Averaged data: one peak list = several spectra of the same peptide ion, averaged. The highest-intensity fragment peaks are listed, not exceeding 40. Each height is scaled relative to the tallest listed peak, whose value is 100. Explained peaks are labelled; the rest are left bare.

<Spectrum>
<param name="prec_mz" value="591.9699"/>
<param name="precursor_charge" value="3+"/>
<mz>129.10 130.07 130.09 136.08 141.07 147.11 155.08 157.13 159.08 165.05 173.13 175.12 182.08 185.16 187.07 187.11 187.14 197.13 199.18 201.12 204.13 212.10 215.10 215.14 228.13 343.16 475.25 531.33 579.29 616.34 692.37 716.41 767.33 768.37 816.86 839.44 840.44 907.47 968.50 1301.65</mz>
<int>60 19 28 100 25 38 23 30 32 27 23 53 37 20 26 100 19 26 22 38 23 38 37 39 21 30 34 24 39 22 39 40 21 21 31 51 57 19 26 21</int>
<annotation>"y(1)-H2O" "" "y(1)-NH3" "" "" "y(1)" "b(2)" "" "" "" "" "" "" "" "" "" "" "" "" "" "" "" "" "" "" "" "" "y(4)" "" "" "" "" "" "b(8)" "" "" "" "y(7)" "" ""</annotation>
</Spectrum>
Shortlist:
1. PGPLQSGMVDNFIDRK (good)
Modified residues: none; Source protein: DNA polymerase III subunit alpha (dnaE, P10443); Residues the ladder does not order: P1-G2, P3-M8, D10-F12, I13-R15

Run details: organism=Escherichia coli. The method of fragmentation was HCD.